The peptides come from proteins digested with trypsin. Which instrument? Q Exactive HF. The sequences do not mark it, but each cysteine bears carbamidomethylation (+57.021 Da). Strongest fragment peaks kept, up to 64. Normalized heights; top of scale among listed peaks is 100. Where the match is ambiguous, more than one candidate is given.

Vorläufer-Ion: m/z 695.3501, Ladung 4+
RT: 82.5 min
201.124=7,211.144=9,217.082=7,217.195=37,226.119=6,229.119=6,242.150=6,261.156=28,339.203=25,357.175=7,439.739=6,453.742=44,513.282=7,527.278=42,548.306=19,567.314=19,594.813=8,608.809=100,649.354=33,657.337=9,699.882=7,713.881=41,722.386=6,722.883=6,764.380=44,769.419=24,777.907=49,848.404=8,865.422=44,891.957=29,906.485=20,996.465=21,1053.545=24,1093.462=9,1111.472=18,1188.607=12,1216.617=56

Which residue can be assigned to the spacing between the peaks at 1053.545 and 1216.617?
The residue matching the gap of 163.072 is tyrosine (Y), residue mass 163.063.

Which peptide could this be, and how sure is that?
{"LREALGEHFYPLQLDMTDTSSINK": "99%"}

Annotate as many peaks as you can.
201.124 [SI internal] | 211.144 [PL internal] | 217.082 [TD internal] | 229.119 [LD internal] | 242.150 [LQ internal] | 261.156 [y(2)] | 339.203 [PLQ internal] | 357.175 [QLD internal] | 453.742 [b(8)(2+)] | 527.278 [b(9)(2+)] | 548.306 [y(5)] | 567.314 [PLQLD internal] | 608.809 [b(10)(2+)] | 649.354 [y(6)] | 657.337 [b(11)(2+)] | 713.881 [b(12)(2+)] | 764.380 [y(7)] | 769.419 [b(7)] | 777.907 [b(13)(2+)] | 848.404 [y(8)-17] | 865.422 [y(8)] | 891.957 [b(15)(2+)] | 906.485 [b(8)] | 996.465 [y(9)] | 1053.545 [b(9)] | 1216.617 [b(10)]